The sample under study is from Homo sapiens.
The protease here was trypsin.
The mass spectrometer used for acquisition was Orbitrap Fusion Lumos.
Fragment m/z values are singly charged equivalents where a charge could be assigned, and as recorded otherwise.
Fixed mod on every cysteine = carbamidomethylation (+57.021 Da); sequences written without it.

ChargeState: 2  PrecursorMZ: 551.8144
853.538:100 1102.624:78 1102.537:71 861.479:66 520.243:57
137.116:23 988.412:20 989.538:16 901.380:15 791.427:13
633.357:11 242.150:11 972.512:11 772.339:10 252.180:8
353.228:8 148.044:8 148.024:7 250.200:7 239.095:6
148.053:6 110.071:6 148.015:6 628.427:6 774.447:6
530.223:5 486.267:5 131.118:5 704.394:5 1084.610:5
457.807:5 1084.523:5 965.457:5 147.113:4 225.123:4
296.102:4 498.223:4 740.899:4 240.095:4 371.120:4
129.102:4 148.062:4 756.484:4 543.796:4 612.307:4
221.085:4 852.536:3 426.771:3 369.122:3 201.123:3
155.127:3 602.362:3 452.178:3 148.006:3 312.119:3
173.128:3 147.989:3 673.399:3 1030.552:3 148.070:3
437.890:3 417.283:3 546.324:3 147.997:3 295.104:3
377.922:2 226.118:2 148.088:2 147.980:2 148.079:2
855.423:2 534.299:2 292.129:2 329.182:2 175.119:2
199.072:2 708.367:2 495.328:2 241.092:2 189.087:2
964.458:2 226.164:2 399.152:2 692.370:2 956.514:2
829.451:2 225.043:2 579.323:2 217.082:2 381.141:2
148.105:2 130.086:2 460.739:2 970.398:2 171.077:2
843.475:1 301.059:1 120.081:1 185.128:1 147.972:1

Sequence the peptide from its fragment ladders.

The 2+ precursor at m/z 551.8144 corresponds to a neutral mass of 1101.614 Da.

y ladder (C-terminus first), start = water + proton (19.018):
y1 147.113: +128.095 = K
y? 602.362: +455.249 = an unassigned stretch
y? 673.399: +71.037 = A
y? 774.447: +101.048 = T
y? 861.479: +87.032 = S
y? 989.538: +128.059 = Q
How far from the last y ion to MH+? 113.08 = L/I

From a start of one proton (1.007), the b ions read from the N-terminal end:
b2 242.150: +241.143 = a gap, perhaps L/I + Q
b3 329.182: +87.032 = S
b? 956.514: +627.332 = an unassigned stretch
From: last b ion; to: whole peptide (MH+ - H2O); difference: 128.10 = K

These steps get as far as LQSTA{455.249}K, leaving the gaps open. L is written for L/I.

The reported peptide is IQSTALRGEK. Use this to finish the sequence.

The gap of 455.249 is LRGE, calculated 455.249.
Its calculated mass is 1101.614 Da, and the precursor gives 1101.614.

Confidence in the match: near certain, 99%
Peak annotations: {"y1-H2O": 129.10, "y1-NH3": 130.09, "y1": 147.11, "b2-NH3": 225.12, "b2": 242.15, "b3": 329.18, "y9-H2O²⁺": 486.27, "y5": 602.36, "y6": 673.40, "y7": 774.45, "y8-H2O": 843.48, "y8": 861.48, "b9": 956.51, "y9-NH3": 972.51, "y9": 989.54, "prec": 1102.62}